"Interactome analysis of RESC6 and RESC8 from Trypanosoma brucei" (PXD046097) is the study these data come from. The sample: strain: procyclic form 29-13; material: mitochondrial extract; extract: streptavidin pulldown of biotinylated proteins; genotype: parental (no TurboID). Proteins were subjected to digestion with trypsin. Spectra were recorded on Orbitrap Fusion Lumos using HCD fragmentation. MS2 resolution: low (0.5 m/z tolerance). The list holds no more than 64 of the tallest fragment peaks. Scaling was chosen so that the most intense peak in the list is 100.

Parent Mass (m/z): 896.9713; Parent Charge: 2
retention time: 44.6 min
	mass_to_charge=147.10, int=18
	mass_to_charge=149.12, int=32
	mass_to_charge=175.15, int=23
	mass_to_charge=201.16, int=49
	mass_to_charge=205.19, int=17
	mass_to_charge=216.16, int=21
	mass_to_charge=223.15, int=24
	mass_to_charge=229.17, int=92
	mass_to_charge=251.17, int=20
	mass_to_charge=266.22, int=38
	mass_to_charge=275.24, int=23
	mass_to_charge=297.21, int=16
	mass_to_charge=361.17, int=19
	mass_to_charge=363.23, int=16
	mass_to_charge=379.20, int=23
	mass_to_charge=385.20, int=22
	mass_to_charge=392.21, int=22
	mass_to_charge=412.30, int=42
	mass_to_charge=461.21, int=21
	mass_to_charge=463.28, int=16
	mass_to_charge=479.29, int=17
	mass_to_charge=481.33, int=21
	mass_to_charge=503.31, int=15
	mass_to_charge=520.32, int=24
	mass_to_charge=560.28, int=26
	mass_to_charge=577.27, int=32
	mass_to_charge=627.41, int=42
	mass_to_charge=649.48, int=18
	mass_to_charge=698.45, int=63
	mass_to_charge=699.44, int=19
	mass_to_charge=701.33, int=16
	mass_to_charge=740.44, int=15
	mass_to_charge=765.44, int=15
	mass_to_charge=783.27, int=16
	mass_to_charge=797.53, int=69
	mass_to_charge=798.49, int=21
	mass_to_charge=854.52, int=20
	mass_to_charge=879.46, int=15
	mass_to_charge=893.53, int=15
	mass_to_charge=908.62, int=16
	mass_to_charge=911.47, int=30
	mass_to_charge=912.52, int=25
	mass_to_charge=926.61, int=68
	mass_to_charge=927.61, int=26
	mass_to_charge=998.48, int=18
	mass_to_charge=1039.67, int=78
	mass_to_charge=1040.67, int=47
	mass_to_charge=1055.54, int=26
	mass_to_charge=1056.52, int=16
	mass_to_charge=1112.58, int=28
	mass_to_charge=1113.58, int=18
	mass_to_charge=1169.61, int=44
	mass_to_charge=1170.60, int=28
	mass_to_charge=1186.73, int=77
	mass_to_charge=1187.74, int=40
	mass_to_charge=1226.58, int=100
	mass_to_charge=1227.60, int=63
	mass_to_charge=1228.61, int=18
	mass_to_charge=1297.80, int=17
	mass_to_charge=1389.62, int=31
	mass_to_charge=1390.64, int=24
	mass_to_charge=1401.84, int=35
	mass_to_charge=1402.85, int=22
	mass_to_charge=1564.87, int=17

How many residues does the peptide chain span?
The peptide has 15 residues.

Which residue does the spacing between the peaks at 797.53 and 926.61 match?
Subtraction gives 129.08, which matches the residue mass of glutamate (E) (129.04).

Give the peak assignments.
y1 147.10, y2 275.24, y3 412.30, y5 627.41, y6 698.45, y7 797.53, y8 926.61, y9 1039.67, y9^2 520.32, y10 1186.73, y12 1401.84, y13 1564.87, b2 229.17, b3 392.21, b4 479.29, y8-18 908.62, y11-17 1297.80, b4-18 461.21, a2 201.16, y6 13C 699.44, y7 13C 798.49, y8 13C 927.61, y9 13C 1040.67, y10 13C 1187.74, y12 13C 1402.85

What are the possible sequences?
1. VEYSQFLEVASQHKK - 0.99

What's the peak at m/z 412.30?
For m/z 412.30, the assignment is y3: the last 3 residues (HKK), charge 1+.

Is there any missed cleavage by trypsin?
1 left uncut: after K14.

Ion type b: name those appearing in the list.
b2, b3 and b4.